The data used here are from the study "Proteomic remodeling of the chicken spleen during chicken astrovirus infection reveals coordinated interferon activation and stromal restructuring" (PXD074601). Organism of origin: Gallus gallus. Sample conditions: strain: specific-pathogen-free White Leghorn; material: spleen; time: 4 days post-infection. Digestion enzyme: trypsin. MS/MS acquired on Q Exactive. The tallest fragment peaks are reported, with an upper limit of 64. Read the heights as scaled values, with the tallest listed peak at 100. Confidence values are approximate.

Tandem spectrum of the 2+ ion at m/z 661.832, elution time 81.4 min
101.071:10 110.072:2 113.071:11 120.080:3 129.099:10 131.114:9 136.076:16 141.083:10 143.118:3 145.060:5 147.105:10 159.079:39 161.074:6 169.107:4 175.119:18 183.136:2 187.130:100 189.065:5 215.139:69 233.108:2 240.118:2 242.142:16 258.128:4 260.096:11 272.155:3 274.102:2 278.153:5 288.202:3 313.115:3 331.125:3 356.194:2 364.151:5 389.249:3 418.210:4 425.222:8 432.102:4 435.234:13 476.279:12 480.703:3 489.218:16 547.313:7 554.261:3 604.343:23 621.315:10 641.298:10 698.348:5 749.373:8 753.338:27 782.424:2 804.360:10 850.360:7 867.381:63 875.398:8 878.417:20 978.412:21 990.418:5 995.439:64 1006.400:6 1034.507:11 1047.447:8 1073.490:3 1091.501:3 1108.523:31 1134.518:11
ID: TLIQNC[+45.9877]GASTIR - very strong, 99%
PTMs: methylthio (MMTS) blocking on C6; Theoretical neutral mass: 1321.6482 Da; Cleavages seen: 9 of 11; From protein: T-complex protein 1 subunit gamma (CCT3, A0A8V1ACX6); Protein positions: 450-461; Residues whose order the peaks leave open: T1-L2, G7-A8
Peak identities:
101.071: immonium Q
175.119: y1
215.139: b2
288.202: y2
356.194: internal IQN
389.249: y3
476.279: y4
489.218: y9-H2O²⁺
604.343: y6
753.338: y7
850.360: y8-NH3
867.381: y8
978.412: y9-NH3
995.439: y9
1091.501: y10-NH3
1108.523: y10
Looks chimeric with: DASGDAYSEFMK, charge 2, m/z 660.77; its peaks: b3 274.102, y2 278.153, b4 331.125, y3 425.222, y4 554.261, y5 641.298, y6 804.360, y7 875.398, y8 990.418, y9 1047.447